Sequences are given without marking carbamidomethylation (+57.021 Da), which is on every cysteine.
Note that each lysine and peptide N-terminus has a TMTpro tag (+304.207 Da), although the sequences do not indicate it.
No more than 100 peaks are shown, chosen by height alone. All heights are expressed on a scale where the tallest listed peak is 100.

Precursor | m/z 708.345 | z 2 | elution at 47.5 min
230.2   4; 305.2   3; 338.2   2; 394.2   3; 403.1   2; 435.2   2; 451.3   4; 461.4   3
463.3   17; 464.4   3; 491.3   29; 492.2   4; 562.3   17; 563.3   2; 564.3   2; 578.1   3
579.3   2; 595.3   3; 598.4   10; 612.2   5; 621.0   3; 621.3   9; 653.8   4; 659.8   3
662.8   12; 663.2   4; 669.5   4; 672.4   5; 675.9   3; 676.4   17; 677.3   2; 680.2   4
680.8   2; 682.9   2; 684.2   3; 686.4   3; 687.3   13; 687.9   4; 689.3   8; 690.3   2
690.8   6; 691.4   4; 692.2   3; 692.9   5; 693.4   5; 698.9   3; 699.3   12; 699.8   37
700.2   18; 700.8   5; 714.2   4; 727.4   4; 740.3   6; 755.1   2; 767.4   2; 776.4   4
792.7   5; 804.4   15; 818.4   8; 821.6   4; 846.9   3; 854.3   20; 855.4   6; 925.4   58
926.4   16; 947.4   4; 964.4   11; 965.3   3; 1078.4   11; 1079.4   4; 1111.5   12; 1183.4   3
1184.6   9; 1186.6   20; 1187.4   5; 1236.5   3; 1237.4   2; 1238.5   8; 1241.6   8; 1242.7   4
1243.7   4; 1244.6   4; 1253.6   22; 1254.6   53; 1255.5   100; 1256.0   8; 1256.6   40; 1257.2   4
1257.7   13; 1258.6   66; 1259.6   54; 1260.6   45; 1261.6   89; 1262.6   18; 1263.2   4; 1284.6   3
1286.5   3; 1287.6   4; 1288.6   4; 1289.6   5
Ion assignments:
m/z 925.4: y_7
m/z 491.3: b_1
m/z 854.3: y_6
m/z 562.3: b_2
m/z 463.3: a_1
m/z 676.4: b_3
m/z 926.4: y_7+i
m/z 804.4: b_4
m/z 699.3: precursor-H2O(2+)
m/z 1078.4: b_6
m/z 964.4: b_5
m/z 1241.6: b_7
m/z 740.3: y_5
m/z 855.4: y_6+i
m/z 612.2: y_4
m/z 947.4: b_5-NH3
m/z 1242.7: b_7+i
m/z 1079.4: b_6+i
m/z 492.2: b_1+i
m/z 595.3: y_4-NH3
m/z 965.3: b_5+i
m/z 435.2: y_3-NH3
m/z 338.2: y_2
m/z 563.3: b_2+i
m/z 677.3: b_3+i
Peptide call: WANQCNYR
Confidence in the match: high
Alternatives: none found
Modified residues: only the fixed ones
Chemical formula: C55[13C]7H91N17[15N]2O17S
Calculated monoisotopic mass: 1414.6737 Da
Share of listed intensity explained: 24%
Bonds covered: 7 of 7
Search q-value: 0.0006
Order taken from the database: none

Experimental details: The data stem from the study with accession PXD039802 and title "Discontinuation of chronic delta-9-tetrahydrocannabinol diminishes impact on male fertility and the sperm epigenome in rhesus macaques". Origin (species): Macaca mulatta. Sample details: run type: fraction series; material: seminal fluid; mixed conditions: pre-THC, moderate THC, heavy THC and post-discontinuation samples plus pooled reference. The digestion used trypsin. Acquisition was done on Orbitrap Fusion. Low-resolution MS/MS; allow 0.5 m/z on fragment masses.